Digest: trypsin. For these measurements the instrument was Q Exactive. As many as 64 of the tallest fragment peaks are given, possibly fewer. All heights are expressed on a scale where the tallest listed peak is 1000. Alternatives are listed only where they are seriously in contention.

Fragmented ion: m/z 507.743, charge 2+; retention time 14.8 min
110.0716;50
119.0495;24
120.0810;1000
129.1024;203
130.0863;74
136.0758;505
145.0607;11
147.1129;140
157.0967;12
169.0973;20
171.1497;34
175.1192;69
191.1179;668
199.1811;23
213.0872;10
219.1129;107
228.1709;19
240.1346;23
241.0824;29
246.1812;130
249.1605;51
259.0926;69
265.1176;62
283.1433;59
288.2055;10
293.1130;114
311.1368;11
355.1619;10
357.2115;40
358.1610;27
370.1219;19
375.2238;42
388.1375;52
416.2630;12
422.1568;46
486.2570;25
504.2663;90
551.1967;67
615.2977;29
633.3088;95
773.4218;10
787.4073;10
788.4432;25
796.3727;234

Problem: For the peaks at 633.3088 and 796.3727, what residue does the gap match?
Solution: The spacing of 163.0639 matches tyrosine (Y), whose residue mass is 163.0633.

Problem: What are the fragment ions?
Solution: y1 +K (147.1129), y2 +V (246.1812), y3 +E (375.2238), y4 +E (504.2663), y5 +E (633.3088), y6 +Y (796.3727), b2 +AF (219.1129), y1-H2O (129.1024), y1-NH3 (130.0863), y2-H2O (228.1709), y3-H2O (357.2115), y4-H2O (486.2570), y5-H2O (615.2977), a2 (191.1179), int EE-H2O (241.0824), int EE (259.0926), int YE-CO (265.1176), int FY-CO (283.1433), int YE (293.1130), int FY (311.1368), int EEV (358.1610), int EEE-H2O (370.1219), int EEE (388.1375), int YEE (422.1568), int YEEE (551.1967), immonium F (120.0810), immonium Y (136.0758)

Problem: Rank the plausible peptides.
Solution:
1. AFYEEEVK - 99%

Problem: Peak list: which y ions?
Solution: y1, y2, y3, y4, y5 and y6.

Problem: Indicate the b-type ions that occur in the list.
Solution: b2.

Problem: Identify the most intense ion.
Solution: m/z 120.0810: immonium F, the immonium ion of phenylalanine.

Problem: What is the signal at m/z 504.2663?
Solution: The ion y4 accounts for m/z 504.2663: the last 4 residues (EEVK), charge 1+.